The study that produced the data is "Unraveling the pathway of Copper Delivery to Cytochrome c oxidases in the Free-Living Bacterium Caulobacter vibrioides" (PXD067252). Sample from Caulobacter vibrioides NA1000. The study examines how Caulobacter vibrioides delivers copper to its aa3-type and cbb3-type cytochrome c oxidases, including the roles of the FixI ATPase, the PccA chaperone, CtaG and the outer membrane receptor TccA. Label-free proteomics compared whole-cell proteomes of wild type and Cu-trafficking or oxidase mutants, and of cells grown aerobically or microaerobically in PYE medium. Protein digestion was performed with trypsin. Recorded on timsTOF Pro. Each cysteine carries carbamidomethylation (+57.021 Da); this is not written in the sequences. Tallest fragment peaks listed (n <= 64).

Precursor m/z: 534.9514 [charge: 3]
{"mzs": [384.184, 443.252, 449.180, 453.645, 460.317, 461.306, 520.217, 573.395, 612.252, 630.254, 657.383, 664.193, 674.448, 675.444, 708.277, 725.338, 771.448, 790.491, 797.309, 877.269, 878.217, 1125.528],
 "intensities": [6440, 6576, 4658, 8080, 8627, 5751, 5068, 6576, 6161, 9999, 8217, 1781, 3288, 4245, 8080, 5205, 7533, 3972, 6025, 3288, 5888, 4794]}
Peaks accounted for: 460.317 = y4, 573.395 = y5, 674.448 = y6, 630.254 = b6, 771.448 = y7-18, 612.252 = b6-18, 725.338 = b7-18, 1125.528 = b11-18, 443.252 = internal-DTLI
Call: GMTPDQLADTLISLK (0.90)
Calculated monoisotopic mass: 1601.8335 Da
Mass error: -0.7 ppm
Organism: Caulobacter vibrioides
Stretches of unproven order: G1-Q6, L7-D9, I12-K15